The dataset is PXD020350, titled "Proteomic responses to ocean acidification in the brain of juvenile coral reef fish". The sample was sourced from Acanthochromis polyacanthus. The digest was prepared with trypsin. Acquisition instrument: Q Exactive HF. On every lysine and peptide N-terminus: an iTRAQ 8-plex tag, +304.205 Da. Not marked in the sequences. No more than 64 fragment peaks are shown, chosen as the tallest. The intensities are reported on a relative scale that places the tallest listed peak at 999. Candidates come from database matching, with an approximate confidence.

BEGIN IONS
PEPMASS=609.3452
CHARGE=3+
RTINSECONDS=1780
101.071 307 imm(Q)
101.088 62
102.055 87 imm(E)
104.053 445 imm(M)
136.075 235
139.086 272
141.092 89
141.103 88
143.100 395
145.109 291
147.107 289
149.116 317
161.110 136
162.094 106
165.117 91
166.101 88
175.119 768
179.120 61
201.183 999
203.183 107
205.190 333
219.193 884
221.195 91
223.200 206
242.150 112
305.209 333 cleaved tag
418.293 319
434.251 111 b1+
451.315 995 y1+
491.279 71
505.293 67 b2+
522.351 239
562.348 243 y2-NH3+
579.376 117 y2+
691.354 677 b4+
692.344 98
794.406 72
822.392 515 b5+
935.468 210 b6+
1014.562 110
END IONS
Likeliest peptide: EAADMLQALQK - secure, 99%
Modified residues: only the fixed ones
Molecular formula: C65[13C]14H136N20[15N]2O24S
Monoisotopic mass: 1825.0229 Da
Precursor error: -5.0 ppm
Share of listed intensity explained: 37%
Bond coverage: 7 of 10